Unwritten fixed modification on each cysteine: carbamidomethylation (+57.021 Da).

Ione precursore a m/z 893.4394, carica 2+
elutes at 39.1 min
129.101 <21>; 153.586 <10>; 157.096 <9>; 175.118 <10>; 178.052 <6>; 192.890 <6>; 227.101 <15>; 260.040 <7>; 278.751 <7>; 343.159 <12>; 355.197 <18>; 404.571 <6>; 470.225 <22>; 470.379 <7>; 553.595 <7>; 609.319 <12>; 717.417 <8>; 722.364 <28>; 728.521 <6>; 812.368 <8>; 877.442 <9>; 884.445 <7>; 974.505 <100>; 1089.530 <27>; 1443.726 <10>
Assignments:
175.118 → y1
717.417 → y7
877.442 → y8
974.505 → y9
1089.530 → y10
609.319 → y11^2
1443.726 → y13
722.364 → y13^2
157.096 → b2
343.159 → b4
812.368 → b8
129.101 → a2
884.445 → prec-H2O^2
227.101 → int. PE
355.197 → int. PEK
470.225 → int. DPEK
Likeliest peptide: VGADPEKDPCGTSAILR
Match confidence: very high
Alternative assignments: none
Modified residues: only the fixed ones
Molecular formula: C74H124N22O27S
Calculated mass: 1784.8727 Da
Share of listed intensity explained: 84%
Bonds covered: 8 of 16
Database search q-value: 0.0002
From protein: Uncharacterized protein (NITMOv2_4282, A0A0K2GIG8)
Residues: 83-99
Neutral mass: 1784.864 Da
Residues the ladder does not order: V1-G2, A3-D4, P5-E6, G11-L16

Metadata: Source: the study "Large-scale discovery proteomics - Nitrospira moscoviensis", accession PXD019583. Biological source: Nitrospira moscoviensis. Recorded for this sample: run type: fraction series; strain: M-1; genome: NZ_CP011801.1; material: cells; medium: NOB mineral salts medium with nitrite; setting: membrane bioreactor, steady state; extract: soluble protein fraction, high pH reversed-phase fractionated; fraction: high pH fraction 3. The enzyme used for digestion was trypsin. Acquisition was done on Q Exactive.